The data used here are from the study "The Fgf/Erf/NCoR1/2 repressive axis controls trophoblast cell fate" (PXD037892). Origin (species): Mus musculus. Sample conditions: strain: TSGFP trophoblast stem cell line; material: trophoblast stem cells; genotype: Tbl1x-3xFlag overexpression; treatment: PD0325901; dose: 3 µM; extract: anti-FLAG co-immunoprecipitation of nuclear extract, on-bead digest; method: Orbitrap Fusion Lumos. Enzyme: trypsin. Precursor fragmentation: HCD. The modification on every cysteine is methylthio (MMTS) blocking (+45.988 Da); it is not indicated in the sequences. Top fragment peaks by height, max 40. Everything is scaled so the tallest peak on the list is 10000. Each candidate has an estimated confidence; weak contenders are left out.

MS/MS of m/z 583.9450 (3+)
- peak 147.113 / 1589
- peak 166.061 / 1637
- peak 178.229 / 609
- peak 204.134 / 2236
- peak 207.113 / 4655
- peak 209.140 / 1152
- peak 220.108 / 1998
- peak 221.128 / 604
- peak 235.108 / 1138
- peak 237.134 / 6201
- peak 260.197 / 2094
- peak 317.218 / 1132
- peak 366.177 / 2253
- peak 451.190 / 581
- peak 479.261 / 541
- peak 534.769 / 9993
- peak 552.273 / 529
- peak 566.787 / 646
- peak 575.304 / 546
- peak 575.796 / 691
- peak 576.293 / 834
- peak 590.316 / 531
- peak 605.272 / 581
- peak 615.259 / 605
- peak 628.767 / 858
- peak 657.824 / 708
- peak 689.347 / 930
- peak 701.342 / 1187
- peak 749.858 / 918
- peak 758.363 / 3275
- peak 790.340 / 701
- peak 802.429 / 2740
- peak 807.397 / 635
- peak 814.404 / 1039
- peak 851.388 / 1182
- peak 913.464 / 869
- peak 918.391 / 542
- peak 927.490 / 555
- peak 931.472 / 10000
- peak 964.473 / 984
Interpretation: AYNSYSHLSHSQDIK (99%)
Mods: none | Chemical formula: C76H112N22O26 | Calculated monoisotopic mass: 1748.8118 Da | Precursor mass error: +0.8 ppm | Backbone bonds with an ion: 9 of 14 | Protein: Transcription factor 20 (Tcf20, Q9EPQ8) | Taxon: Mus musculus | Measured neutral mass: 1748.813 Da | Stretches of unproven order: A1-Y2, S6-H7, S9-H10, S11-D13
Peak annotations: 147.113 y_1, 260.197 y_2, 590.316 y_5, 814.404 y_7, 927.490 y_8, 576.293 y_10^2+, 657.824 y_11^2+, 701.342 y_12^2+, 758.363 y_13^2+, 235.108 b_2, 207.113 a_2
Another precursor seems to contribute: VHELNEEIGK/2 at m/z 584.30, with 204.134 y_2, 237.134 b_2, 317.218 y_3, 366.177 b_3, 479.261 b_4, 575.304 y_5, 689.347 y_6, 802.429 y_7, 851.388 b_7, 931.472 y_8, 964.473 b_8